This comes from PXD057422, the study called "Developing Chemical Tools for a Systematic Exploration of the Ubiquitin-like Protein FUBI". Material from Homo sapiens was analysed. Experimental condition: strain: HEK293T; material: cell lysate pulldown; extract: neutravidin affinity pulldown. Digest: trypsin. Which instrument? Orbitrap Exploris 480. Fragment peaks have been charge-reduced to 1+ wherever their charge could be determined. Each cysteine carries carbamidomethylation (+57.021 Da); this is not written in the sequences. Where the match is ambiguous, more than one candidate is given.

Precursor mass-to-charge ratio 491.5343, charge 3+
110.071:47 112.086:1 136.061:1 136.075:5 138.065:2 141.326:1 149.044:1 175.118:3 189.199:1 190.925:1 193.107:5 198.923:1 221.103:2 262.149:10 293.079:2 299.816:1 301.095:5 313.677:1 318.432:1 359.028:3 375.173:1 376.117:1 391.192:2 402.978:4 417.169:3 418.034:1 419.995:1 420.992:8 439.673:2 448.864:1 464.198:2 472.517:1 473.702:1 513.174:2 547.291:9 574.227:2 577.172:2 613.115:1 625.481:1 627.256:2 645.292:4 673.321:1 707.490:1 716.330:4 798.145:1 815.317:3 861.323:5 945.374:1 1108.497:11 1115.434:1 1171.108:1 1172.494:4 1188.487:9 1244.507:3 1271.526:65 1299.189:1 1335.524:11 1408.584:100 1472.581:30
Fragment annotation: 175.12 y1; 262.15 y2; 391.19 y3; 547.29 y4; 1172.49 y9; 1335.52 y10; 301.10 b2; 577.17 b4; 645.29 y5-NH3; 716.33 y6-NH3; 1108.50 y9-CH4SO; 1271.53 y10-CH4SO; 513.17 b4-CH4SO; 1472.58 precursor; 110.07 Imm-H; 112.09 Imm-R-NH3; 136.08 Imm-Y
ID: HM(+31.99)EM(+15.99)YADRESR (90%)
Chemical formula: C57H89N19O23S2; Monoisotopic mass: 1471.5820 Da; Precursor mass error: -0.6 ppm; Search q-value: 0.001; From protein: Acetyl-CoA carboxylase 1 (ACACA, Q13085); Taxon: Homo sapiens; Observed mass: 1471.581 Da